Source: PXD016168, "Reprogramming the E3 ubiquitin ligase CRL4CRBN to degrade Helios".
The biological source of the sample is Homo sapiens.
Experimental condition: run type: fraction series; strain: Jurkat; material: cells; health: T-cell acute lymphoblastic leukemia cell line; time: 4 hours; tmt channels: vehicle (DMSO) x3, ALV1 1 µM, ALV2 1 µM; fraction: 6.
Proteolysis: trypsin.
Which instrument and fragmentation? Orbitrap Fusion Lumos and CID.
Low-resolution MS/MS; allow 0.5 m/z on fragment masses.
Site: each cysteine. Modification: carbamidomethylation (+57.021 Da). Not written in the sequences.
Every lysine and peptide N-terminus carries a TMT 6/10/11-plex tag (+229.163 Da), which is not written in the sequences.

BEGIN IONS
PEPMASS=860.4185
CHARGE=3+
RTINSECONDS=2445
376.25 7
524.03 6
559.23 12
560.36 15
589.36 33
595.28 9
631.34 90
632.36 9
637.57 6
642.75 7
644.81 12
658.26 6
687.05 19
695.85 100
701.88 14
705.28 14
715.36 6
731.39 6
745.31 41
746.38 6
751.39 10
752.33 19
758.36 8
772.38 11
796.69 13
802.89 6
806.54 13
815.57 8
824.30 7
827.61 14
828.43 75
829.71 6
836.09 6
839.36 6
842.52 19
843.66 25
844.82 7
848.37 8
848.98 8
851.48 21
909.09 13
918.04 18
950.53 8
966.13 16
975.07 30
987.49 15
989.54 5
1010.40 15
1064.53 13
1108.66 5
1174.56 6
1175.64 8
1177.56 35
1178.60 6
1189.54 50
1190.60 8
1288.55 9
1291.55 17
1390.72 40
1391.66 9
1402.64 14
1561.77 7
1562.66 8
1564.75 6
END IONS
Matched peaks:
| m/z | ion |
|---|---|
| 631.34 | y6 |
| 745.31 | y7 |
| 987.49 | y9 |
| 1189.54 | y11 |
| 595.28 | y11 2+ |
| 1288.55 | y12 |
| 644.81 | y12 2+ |
| 1402.64 | y13 |
| 701.88 | y13 2+ |
| 758.36 | y14 2+ |
| 815.57 | y15 2+ |
| 705.28 | b5 |
| 950.53 | b8 |
| 1064.53 | b9 |
| 1177.56 | b10 |
| 589.36 | b10 2+ |
| 1291.55 | b11 |
| 1390.72 | b12 |
| 695.85 | b12 2+ |
| 918.04 | b16 2+ |
| 975.07 | b17 2+ |
| 687.05 | b12-H2O 2+ |
| 909.09 | b16-H2O 2+ |
| 966.13 | b17-H2O 2+ |
| 1108.66 | b20-H2O 2+ |
| 806.54 | b6 or y15-H2O 2+ |
| 632.36 | y6 M+1 |
| 746.38 | y7 M+1 |
| 1178.60 | b10 M+1 |
| 1190.60 | y11 M+1 |
| 1391.66 | b12 M+1 |
Candidate sequences: {"STGTETGSNINVN[Deamidated]SELNPSTGNR": "leaning", "STGTETGSNINVNSELN[Deamidated]PSTGNR": "doubtful"}
The doubt is over which residue is modified.
Neutral mass: 2578.234 Da